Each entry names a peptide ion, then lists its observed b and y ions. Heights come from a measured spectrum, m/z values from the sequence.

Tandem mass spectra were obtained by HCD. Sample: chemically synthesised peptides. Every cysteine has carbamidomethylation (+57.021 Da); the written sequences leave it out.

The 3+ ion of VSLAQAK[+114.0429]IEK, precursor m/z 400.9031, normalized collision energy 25
-----
901.51[100.0] y7
702.41[93.0] y5
451.26[65.0] y7^2
830.47[61.0] y6
551.32[56.0] y9^2
631.38[44.0] y4
187.11[43.0] b2
507.80[41.0] y8^2
389.24[40.0] y3
147.11[29.0] y1
276.16[27.0] y2
406.73[18.0] b7^2
499.29[17.0] b5
415.74[14.0] y6^2
371.23[12.0] b4
812.46[8.0] b7
300.19[6.0] b3
351.71[6.0] y5^2
570.32[4.0] b6
316.19[3.0] y4^2
-----

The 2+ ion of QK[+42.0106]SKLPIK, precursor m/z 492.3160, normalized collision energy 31
-----
147.11[100.0] y1
357.25[65.0] y3
685.46[45.0] y6
470.33[14.0] y4
260.20[9.0] y2
299.17[9.0] b2
855.57[9.0] y7
837.52[6.0] b7
627.38[5.0] b5
362.72[4.0] b6^2
419.26[4.0] b7^2
-----

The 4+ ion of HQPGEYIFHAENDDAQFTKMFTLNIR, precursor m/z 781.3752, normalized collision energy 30
-----
266.12[100.0] b2
953.13[72.9] y24^3
894.49[45.7] y7
763.45[35.8] y6
1007.49[24.7] y17^2
972.46[23.5] b8
1076.02[18.5] y18^2
1123.63[17.3] y9
616.38[16.1] y5
1022.58[16.1] y8
735.40[14.8] y12^2
827.35[12.3] b14^2
971.97[12.3] y16^2
1149.55[12.3] y19^2
175.12[11.1] y1
555.26[8.6] b9^2
712.30[8.6] b6
825.39[8.6] b7
926.90[8.6] b16^2
1270.70[8.6] y10
862.87[7.4] b15^2
511.79[6.2] y8^2
635.85[6.2] y10^2
717.68[6.2] y18^3
792.91[6.2] y13^2
907.45[6.2] y15^2
402.25[4.9] y3
515.33[4.9] y4
549.24[4.9] b5
562.32[4.9] y9^2
850.43[4.9] y14^2
590.78[3.7] b10^2
655.30[3.7] b11^2
766.70[3.7] y19^3
804.40[3.7] y20^3
858.75[3.7] y21^3
920.77[2.5] y23^3
1050.96[2.5] b18^2
288.20[1.2] y2
699.88[1.2] y11^2
769.84[1.2] b13^2
-----

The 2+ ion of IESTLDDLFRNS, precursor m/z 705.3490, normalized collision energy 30
-----
1167.56[100.0] y10
866.40[88.0] y7
243.13[72.0] b2
751.37[43.0] y6
979.48[42.0] y8
1080.53[31.0] y9
1296.61[19.0] y11
330.17[17.0] b3
431.21[9.0] b4
659.32[7.0] b6
-----

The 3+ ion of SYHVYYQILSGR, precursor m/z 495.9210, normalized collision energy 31
-----
432.26[100.0] y4
319.17[54.0] y3
545.34[54.0] y5
650.29[36.0] b5
487.23[30.0] b4
388.16[25.0] b3
941.42[21.0] b7
813.36[20.0] b6
175.12[9.0] y1
232.14[8.0] y2
673.40[7.0] y6
1054.50[4.0] b8
216.63[3.0] y4^2
407.18[3.0] b6^2
471.21[3.0] b7^2
-----

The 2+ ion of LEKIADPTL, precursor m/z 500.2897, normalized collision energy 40
-----
132.10[100.0] y1
670.38[85.9] b6
555.35[70.4] b5
484.31[66.2] b4
243.13[60.5] b2
330.20[56.3] y3
233.15[54.9] y2
371.23[49.3] b3
335.69[16.9] b6^2
757.45[12.7] y7
445.23[9.9] y4
868.48[8.5] b8
767.43[5.6] b7
384.22[4.2] b7^2
886.49[4.2] y8
-----

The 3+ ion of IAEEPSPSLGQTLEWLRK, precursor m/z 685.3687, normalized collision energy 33
-----
714.40[100.0] y12^2
185.13[64.0] b2
806.45[55.0] y14^2
1130.63[38.0] y9
314.17[26.0] b3
757.92[22.0] y13^2
602.38[19.0] y4
945.55[18.0] y7
731.42[15.0] y5
1427.80[15.0] y12
844.50[11.0] y6
303.21[9.0] y2
1243.72[9.0] y10
416.30[8.0] y3
443.21[8.0] b4
622.36[8.0] y10^2
1073.61[8.0] y8
1330.75[8.0] y11
665.88[7.0] y11^2
565.82[6.0] y9^2
971.01[5.0] y17^2
147.11[4.0] y1
870.97[3.0] y15^2
935.49[3.0] y16^2
1514.83[3.0] y13
1611.89[3.0] y14
811.38[2.0] b8
537.31[1.0] y8^2
-----

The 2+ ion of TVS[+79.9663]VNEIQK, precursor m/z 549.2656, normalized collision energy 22
-----
897.41[100.0] y7
201.12[44.0] b2
631.34[19.0] y5
147.11[7.0] y1
730.41[7.0] y6
498.74[6.0] y8^2
275.17[5.0] y2
368.12[5.0] b3
388.26[4.0] y3
517.30[3.0] y4
710.28[2.0] b6
951.42[2.0] b8
581.23[1.0] b5
-----

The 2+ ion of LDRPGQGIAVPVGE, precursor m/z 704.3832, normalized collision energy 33
-----
1007.56[100.0] b10
401.20[98.0] y4
908.49[28.0] b9
205.08[13.0] y2
454.75[11.0] b9^2
304.15[9.0] y3
148.06[7.0] y1
837.46[7.0] b8
385.22[6.0] b3
419.23[6.0] b8^2
504.29[6.0] b10^2
552.81[6.0] b11^2
500.27[5.0] y5
724.37[5.0] b7
1203.68[5.0] b12
362.69[2.0] b7^2
667.35[2.0] b6
482.27[1.0] b4
1260.71[1.0] b13
-----

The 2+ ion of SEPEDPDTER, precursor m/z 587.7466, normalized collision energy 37
-----
617.29[100.0] y5
732.32[25.0] y6
958.41[21.0] y8
405.21[20.0] y3
479.71[20.0] y8^2
861.36[19.0] y7
217.08[9.0] b2
175.12[7.0] y1
520.24[3.0] y4
309.15[2.0] y5^2
443.18[1.0] b4
871.33[1.0] b8
-----

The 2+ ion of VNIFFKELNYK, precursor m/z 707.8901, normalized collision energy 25
-----
666.35[100.0] y5
658.36[81.0] y10^2
424.22[73.0] y3
310.18[53.0] y2
537.30[44.0] y4
991.56[33.0] b8
147.11[31.0] y1
749.43[27.0] b6
1105.60[21.0] b9
1268.67[17.0] b10
544.79[14.0] y8^2
878.48[13.0] b7
1088.58[10.0] y8
1315.70[8.0] y10
601.33[7.0] y9^2
-----

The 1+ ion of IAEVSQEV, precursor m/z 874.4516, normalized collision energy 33
-----
314.17[100.0] b3
185.13[63.0] b2
413.24[14.0] b4
118.09[12.0] y1
247.13[12.0] y2
375.19[8.0] y3
462.22[7.0] y4
-----

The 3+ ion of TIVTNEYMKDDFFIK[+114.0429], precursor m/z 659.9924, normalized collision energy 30
-----
261.16[100.0] y1
215.14[46.0] b2
374.24[42.0] y2
882.42[15.0] y13^2
521.31[8.0] y3
314.21[6.0] b3
832.88[6.0] y12^2
725.34[5.0] y10^2
782.36[5.0] y11^2
898.43[5.0] y6
1026.53[5.0] y7
1157.57[5.0] y8
1320.63[5.0] y9
668.38[2.0] y4
1310.59[2.0] b11
1457.66[2.0] b12
415.26[1.0] b4
579.29[1.0] y8^2
655.80[1.0] b11^2
729.33[1.0] b12^2
1449.67[1.0] y10
1563.71[1.0] y11
-----

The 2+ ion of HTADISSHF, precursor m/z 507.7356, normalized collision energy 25
-----
425.20[100.0] b8^2
877.41[99.0] y8
776.36[87.0] y7
239.11[70.0] b2
303.15[46.0] y2
712.33[41.0] b7
590.29[28.0] y5
705.32[15.0] y6
166.09[14.0] y1
477.21[14.0] y4
538.26[11.0] b5
390.18[8.0] y3
625.29[7.0] b6
310.15[6.0] b3
-----